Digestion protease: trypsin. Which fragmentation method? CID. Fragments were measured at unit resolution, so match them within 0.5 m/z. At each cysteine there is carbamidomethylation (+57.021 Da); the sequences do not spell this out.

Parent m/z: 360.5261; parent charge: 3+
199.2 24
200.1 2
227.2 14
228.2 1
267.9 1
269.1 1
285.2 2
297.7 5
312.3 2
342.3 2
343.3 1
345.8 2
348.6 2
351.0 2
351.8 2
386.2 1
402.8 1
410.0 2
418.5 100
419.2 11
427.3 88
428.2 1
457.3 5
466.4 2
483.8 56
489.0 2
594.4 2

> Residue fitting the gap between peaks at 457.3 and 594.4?
Difference 137.1, in line with histidine (H) (residue mass 137.1).

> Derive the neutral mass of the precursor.
Evaluating 3 × (m/z − 1.00728) gives 1078.556 Da.

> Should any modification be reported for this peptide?
Yes: a heavy SILAC label on R9.

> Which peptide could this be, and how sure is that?
1) LLQMHANSR(+10): 99%

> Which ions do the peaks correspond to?
199.2 = a2+ or y5+++, 227.2 = b2+, 297.7 = y5++, 418.5 = y7-H2O++, 427.3 = y7++, 457.3 = y4+, 483.8 = y8++, 594.4 = y5+

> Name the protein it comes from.
Elongation factor G (fusA, A6QEJ9), residues 355 to 363.

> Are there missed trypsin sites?
Missed sites: 0.

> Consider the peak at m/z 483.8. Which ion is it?
Peak at m/z 483.8, assigned y8++: the last 8 residues (LQMHANSR), charge 2+.

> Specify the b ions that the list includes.
b2.